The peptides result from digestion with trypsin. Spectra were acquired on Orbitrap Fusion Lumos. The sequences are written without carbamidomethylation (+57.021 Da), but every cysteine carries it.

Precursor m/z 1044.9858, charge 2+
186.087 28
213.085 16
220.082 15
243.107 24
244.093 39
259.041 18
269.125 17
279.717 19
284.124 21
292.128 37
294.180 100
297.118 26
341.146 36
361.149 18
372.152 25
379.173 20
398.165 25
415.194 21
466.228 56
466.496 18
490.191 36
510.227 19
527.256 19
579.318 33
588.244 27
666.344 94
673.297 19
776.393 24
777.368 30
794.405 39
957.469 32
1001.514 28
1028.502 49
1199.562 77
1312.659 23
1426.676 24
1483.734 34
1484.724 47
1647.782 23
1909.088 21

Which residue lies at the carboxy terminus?
Lysine (K).

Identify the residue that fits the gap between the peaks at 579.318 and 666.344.
Measured gap 87.026 versus residue mass 87.032: a match to serine (S).

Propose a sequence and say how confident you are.
GEGQAYGNLGNAYQSLGDFK
Confidence: very high

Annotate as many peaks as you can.
294.180 y2 +FK, 466.228 y4 +GD, 579.318 y5 +L, 666.344 y6 +S, 794.405 y7 +Q, 957.469 y8 +Y, 1028.502 y9 +A, 1199.562 y11 +GN, 1312.659 y12 +L, 1426.676 y13 +N, 1483.734 y14 +G, 244.093 b3 +GEG, 372.152 b4 +Q, 776.393 y7-H2O, 777.368 y7-NH3, 588.244 b6-H2O, 186.087 internal-GQ, 243.107 internal-GNA, 292.128 internal-YQ, 1484.724 y14 M+1

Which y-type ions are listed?
y2, y4, y5, y6, y7, y8, y9, y11, y12, y13 and y14.

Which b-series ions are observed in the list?
b3 and b4.

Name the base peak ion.
The ion y2 gives the peak at m/z 294.180; it corresponds to the last 2 residues (FK), charge 1+.